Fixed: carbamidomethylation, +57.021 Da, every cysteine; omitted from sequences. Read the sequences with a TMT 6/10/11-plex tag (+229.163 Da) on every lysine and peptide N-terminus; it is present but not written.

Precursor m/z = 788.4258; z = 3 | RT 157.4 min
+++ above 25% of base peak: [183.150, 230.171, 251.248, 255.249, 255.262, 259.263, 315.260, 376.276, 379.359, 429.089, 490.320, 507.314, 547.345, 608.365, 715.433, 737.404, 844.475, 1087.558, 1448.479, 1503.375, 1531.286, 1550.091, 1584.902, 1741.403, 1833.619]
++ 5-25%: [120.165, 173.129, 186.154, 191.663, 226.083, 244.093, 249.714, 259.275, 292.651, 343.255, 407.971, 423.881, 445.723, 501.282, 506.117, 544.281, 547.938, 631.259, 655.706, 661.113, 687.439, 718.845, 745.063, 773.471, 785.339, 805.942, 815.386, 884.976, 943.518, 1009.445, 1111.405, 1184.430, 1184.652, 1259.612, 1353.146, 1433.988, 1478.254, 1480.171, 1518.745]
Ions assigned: y1 = 376.276; y2 = 507.314; y3 = 608.365; y4 = 737.404; b1 = 343.255; b2 = 490.320; b3 = 547.345; b5 = 715.433; b6 = 844.475; b8 = 1087.558; a1 = 315.260; a5 = 687.439; cleaved tag = 230.171
Call: IFGPAENEPLSLEETMK
Probability correct: 99%
Could also be: none
PTMs: only the fixed ones
Chemical formula: C100[13C]8H173N21[15N]2O33S
Calculated mass: 2362.2496 Da
Error: +2.5 ppm
Explained intensity: 27%
Bond coverage: 10 of 16
From protein: 5-oxoprolinase, ATP-hydrolysing (A0A3Q2DXQ3)
Residues: 414-430
Precursor neutral mass: 2362.256 Da
Order not fixed by the main ion series: P4-A5, N7-E8, P9-E13

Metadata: Species: Cyprinodon variegatus. Experimental condition: run type: fraction series; material: liver; sex: male; TMT mix: 5 ethinyl estradiol 100 ng/L pools and 5 solvent control (DMSO) pools; time: 7 days exposure. Peptides were generated by digestion with trypsin. Instrument used: LTQ Orbitrap Elite.